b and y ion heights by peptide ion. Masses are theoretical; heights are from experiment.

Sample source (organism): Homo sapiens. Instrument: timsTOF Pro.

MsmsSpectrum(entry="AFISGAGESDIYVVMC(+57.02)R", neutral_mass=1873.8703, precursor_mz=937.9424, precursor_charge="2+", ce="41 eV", mass_to_charge=[219.113, 466.190, 547.287, 565.258, 604.309, 664.327, 733.352, 820.384, 827.390, 940.474, 1048.495, 1055.501, 1142.533, 1328.597, 1456.656], I=[40, 27, 35, 50, 4, 18, 23, 30, 40, 43, 39, 28, 100, 9, 36], label=["b2", "y3", "b6", "y4", "b7", "y5", "b8", "b9", "y6", "y7", "b11", "y8", "y9", "y11", "y13"])

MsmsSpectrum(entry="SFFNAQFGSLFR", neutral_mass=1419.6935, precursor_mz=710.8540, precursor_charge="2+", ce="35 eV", mass_to_charge=[522.303, 567.256, 579.325, 726.393, 854.452, 925.489, 1039.532, 1186.600], I=[32, 65, 36, 45, 100, 41, 20, 35], label=["y4", "b5", "y5", "y6", "y7", "y8", "y9", "y10"])

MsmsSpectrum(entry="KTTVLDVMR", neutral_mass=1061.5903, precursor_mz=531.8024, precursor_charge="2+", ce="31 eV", mass_to_charge=[306.159, 405.228, 520.255, 543.350, 633.339, 732.407, 757.445, 833.455, 934.503], I=[33, 30, 18, 20, 100, 54, 24, 74, 28], label=["y2", "y3", "y4", "b5", "y5", "y6", "b7", "y7", "y8"])